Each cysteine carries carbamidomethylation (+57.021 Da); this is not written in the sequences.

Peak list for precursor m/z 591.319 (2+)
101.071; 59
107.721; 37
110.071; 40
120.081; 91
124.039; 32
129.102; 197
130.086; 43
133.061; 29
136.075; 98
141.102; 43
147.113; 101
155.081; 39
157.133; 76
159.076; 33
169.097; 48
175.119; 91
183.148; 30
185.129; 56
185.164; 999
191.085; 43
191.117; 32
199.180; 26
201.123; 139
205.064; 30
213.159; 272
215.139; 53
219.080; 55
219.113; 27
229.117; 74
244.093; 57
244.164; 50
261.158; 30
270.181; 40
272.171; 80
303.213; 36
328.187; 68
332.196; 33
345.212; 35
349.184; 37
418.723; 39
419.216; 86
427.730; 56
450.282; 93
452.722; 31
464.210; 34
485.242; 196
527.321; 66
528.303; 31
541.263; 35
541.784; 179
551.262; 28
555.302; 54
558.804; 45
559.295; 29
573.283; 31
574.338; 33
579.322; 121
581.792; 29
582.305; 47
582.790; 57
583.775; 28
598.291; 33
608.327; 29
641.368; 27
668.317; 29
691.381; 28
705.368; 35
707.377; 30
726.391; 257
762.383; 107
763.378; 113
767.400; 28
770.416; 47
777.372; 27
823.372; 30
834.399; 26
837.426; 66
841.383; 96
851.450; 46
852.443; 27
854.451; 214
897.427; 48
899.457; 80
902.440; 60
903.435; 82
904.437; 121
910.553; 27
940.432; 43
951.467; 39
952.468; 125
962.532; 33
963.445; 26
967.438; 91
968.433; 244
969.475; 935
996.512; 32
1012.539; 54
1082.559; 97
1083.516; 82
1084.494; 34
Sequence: VIDQFEFRK
Confidence: very high, 99%
Molecular formula: C55H84N14O15
Explained intensity: 55%
Observed mass: 1180.623 Da
Assigned peaks: 101.071 -> imm Q, 120.081 -> imm F, 129.102 -> y1-H2O, 130.086 -> y1-NH3, 147.113 -> y1, 185.164 -> a2, 201.123 -> int ID-CO, 213.159 -> b2, 229.117 -> int ID, 244.093 -> int DQ, 303.213 -> y2, 328.187 -> b3, 418.723 -> y6-H2O²⁺, 419.216 -> y6-NH3²⁺, 427.730 -> y6²⁺, 450.282 -> y3, 485.242 -> y7²⁺, 541.784 -> y8²⁺, 579.322 -> y4, 726.391 -> y5, 837.426 -> y6-NH3, 854.451 -> y6, 951.467 -> y7-H2O, 969.475 -> y7, 1082.559 -> y8

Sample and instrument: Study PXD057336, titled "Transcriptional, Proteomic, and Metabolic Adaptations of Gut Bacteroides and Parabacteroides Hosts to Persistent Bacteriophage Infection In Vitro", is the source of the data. Proteins were subjected to digestion with trypsin. Instrument: Orbitrap Exploris 480; fragmentation: HCD.